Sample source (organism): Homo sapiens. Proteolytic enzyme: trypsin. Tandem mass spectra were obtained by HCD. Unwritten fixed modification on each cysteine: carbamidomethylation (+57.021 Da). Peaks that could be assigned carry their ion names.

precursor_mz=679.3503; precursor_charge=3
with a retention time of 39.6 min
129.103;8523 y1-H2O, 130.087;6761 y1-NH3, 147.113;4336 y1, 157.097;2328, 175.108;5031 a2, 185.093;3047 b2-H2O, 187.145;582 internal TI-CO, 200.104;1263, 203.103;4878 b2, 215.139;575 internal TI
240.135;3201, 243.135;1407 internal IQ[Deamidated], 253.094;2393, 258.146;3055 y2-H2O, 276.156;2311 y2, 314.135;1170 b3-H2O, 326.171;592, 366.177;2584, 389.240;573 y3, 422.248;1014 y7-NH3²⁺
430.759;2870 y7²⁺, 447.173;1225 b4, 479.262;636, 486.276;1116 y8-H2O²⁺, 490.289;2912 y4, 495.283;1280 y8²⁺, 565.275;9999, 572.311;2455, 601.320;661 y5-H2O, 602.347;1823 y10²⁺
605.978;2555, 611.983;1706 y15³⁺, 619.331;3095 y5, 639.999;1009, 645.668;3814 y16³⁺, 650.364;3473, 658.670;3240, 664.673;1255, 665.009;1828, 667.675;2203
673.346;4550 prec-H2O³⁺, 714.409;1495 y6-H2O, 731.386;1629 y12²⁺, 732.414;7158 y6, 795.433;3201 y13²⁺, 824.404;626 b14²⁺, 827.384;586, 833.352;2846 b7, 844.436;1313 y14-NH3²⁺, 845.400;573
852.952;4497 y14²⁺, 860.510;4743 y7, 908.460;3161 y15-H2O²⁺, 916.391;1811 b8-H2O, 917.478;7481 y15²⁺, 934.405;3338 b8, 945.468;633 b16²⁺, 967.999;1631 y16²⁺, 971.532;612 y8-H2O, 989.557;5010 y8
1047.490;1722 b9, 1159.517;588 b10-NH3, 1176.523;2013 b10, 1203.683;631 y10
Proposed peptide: TTEDKEETIQ[Deamidated]KLETLEK, probability 99%
Modified residues: deamidation on Q10
Elemental formula: C86H146N20O36
Mass error: +4.0 ppm
Share of listed intensity explained: 75%
Species: Homo sapiens
Precursor neutral mass: 2035.029 Da